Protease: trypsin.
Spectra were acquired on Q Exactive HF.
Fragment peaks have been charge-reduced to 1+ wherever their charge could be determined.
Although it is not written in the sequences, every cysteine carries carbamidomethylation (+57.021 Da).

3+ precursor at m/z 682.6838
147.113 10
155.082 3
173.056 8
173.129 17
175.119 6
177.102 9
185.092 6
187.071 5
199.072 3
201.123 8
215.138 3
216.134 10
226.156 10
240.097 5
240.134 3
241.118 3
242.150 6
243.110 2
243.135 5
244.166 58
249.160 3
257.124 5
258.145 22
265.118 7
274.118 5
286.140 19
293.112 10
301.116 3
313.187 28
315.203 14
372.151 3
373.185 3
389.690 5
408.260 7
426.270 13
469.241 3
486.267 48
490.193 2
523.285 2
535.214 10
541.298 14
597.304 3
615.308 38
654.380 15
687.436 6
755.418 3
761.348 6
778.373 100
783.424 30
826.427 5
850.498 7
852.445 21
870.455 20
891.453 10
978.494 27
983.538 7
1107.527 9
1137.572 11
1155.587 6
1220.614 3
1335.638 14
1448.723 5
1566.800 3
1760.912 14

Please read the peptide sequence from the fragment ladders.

Converting the precursor at m/z 682.6838 (3+) to neutral mass gives 2045.030 Da.

y ladder, read from the C-terminal end, beginning with water plus a proton (19.018):
y1 147.113: +128.095 = K
y2 244.166: +97.053 = P
y3 315.203: +71.037 = A
y5 486.267: +171.064 = maybe G + N; order not shown
y6 615.308: +129.041 = E
y7 778.373: +163.065 = Y
y8 891.453: +113.080 = L/I
y9 978.494: +87.041 = S
y10 1107.527: +129.033 = E
y11 1220.614: +113.087 = L/I
y12 1335.638: +115.024 = D
y13 1448.723: +113.085 = L/I
y? 1760.912: +312.189 = perhaps R + R
From the final y ion to the full peptide (MH+): 285.12 = maybe E + R; order not shown

b series | from N-terminus | start H+ (1.007):
b2 173.056: +172.049 = maybe D + G; order not shown
b3 286.140: +113.084 = L/I
b? 826.427: +540.287 = an unread stretch
b? 1155.587: +329.160 = an unread stretch

These steps get as far as [172.049]L[312.189]LDLESLYE[171.064]APK, leaving the gaps open. I and L are not distinguished.

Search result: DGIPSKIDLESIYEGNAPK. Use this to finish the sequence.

DG accounts for the 172.049 gap (calc. 172.048).
PSK accounts for the 312.189 gap (calc. 312.180).
GN accounts for the 171.064 gap (calc. 171.064).
Calculated mass 2045.032 Da; observed 2045.030 Da.

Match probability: 99%
Peak annotations: 147.113 is y1 | 173.056 is b2 | 173.129 is internal SI-CO | 185.092 is internal PS | 187.071 is internal EG | 201.123 is internal SI | 215.138 is internal LE-CO | 216.134 is internal SK | 226.156 is y2-H2O | 243.110 is internal GNA | 243.135 is internal LE | 244.166 is y2 | 258.145 is a3 | 265.118 is internal YE-CO | 286.140 is b3 | 293.112 is internal YE | 301.116 is internal EGN | 313.187 is internal PSK | 315.203 is y3 | 372.151 is internal EGNA | 389.690 is y7²⁺ | 426.270 is internal IPSK | 469.241 is y5-NH3 | 486.267 is y5 | 541.298 is internal PSKID | 597.304 is y6-H2O | 615.308 is y6 | 654.380 is internal PSKIDL | 761.348 is y7-NH3 | 778.373 is y7 | 826.427 is b8 | 891.453 is y8 | 978.494 is y9 | 1107.527 is y10 | 1137.572 is b11-H2O | 1155.587 is b11 | 1220.614 is y11 | 1335.638 is y12 | 1448.723 is y13 | 1760.912 is y16